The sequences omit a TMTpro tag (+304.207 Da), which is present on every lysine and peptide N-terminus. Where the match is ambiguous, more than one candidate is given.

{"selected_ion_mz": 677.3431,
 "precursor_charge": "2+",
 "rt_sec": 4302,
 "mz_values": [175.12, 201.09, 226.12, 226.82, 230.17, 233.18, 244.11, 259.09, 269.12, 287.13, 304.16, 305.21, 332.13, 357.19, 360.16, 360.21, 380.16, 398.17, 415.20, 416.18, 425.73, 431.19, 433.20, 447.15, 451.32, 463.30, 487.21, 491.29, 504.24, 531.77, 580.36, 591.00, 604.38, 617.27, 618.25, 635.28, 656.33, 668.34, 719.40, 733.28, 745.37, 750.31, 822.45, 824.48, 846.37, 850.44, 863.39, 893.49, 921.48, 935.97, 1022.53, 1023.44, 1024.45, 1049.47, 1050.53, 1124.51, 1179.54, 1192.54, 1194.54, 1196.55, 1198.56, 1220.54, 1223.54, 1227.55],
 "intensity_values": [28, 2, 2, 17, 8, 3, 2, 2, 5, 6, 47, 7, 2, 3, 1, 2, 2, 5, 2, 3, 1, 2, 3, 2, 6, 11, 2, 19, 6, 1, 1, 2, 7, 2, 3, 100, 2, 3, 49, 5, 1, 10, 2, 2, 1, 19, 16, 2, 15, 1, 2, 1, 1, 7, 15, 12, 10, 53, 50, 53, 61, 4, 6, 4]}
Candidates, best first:
  WLDMAEER	almost certain
PTMs: only the fixed ones
Formula: C53[13C]7H93N13[15N]2O18S
Precursor mass error: -0.2 ppm
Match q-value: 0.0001
Order not shown by the fragments: none
Ions assigned: 635.28 -> y5, 719.40 -> b3, 304.16 -> y2, 175.12 -> y1, 491.29 -> b1, 850.44 -> b4, 863.39 -> y7, 1050.53 -> b6, 921.48 -> b5, 463.30 -> a1, 750.31 -> y6, 604.38 -> b2, 305.21 -> tag ion, 504.24 -> y4, 287.13 -> y2-NH3, 733.28 -> y6-NH3, 618.25 -> y5-NH3, 416.18 -> y3-NH3, 668.34 -> precursor-H2O 2+, 433.20 -> y3, 259.09 -> internal EE, 1022.53 -> a6, 431.19 -> internal LDMA, 617.27 -> y5-H2O, 447.15 -> internal DMAE, 487.21 -> y4-NH3, 415.20 -> y3-H2O, 893.49 -> a5, 822.45 -> a4, 332.13 -> internal MAE, 201.09 -> internal AE, 360.16 -> internal LDM, 846.37 -> y7-NH3

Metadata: Origin (species): Bdellovibrio bacteriovorus HD100. Conditions of this sample: strain: HD100 and K-12 MG1655; material: cell pellet; genotype: wild type; medium: Ca/HEPES buffer. Peptides were produced with trypsin as the protease. Acquisition was done on Orbitrap Fusion Lumos.